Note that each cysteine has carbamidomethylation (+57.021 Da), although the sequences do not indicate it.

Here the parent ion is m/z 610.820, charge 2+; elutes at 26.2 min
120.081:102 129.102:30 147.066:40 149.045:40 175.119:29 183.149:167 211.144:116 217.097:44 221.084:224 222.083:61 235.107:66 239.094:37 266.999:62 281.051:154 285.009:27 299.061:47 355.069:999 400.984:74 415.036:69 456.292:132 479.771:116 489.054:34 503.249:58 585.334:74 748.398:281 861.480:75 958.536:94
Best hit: FDPIYEPIAR (confidence 99%)
Mods: none
Chemical formula: C58H85N13O16
Calculated monoisotopic mass: 1219.6237 Da
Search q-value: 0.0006
Peaks accounted for:
120.081 102 F immonium
129.102 30 none
147.066 40 none
149.045 40 none
175.119 29 y1
183.149 167 none
211.144 116 none
217.097 44 none
221.084 224 none
222.083 61 none
235.107 66 a2
239.094 37 none
266.999 62 none
281.051 154 none
285.009 27 none
299.061 47 none
355.069 999 none
400.984 74 none
415.036 69 none
456.292 132 y4
479.771 116 y8 2+
489.054 34 none
503.249 58 int PIYE
585.334 74 y5
748.398 281 y6
861.480 75 y7
958.536 94 y8

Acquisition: Recorded for this sample: material: biological traces on historical clothing; extract: SDS-PAGE single band, trypsin digest. Digestion: trypsin. Analysis was carried out on Orbitrap Astral.